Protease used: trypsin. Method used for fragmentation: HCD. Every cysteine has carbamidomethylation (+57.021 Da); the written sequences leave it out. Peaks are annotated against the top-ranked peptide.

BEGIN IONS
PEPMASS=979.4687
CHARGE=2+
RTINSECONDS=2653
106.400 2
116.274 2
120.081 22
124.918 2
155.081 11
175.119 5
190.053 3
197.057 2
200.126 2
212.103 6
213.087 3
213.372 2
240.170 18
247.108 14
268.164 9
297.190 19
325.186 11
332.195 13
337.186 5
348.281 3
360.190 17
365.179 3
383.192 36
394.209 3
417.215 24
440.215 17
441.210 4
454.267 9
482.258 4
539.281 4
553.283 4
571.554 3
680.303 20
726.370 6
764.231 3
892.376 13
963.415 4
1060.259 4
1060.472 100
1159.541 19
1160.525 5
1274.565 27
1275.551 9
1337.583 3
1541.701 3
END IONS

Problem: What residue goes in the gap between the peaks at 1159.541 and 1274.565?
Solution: The interval measures 115.024 and matches aspartate (D), residue mass 115.027.

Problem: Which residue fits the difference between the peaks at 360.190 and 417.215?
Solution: The match is glycine (G): gap 57.025, residue mass 57.021.

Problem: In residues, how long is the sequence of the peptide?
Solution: Residues: 19.

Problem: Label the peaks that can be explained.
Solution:
F immonium	120.081
int(GP)	155.081
y1	175.119
int(GPG)	212.103
int(PD)	213.087
b2	247.108
int(IGP)	268.164
int(IGPG)	325.186
a3	332.195
b3	360.190
int(PGID)	383.192
b4	417.215
int(PGIDV)	482.258
b6-H2O	553.283
y6	680.303
y8	892.376
y9	963.415
y10	1060.472
y11	1159.541
y12	1274.565

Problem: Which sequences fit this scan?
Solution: (+42.01)-GFIGPGIDVPAPDMSTGER
Certainty: very high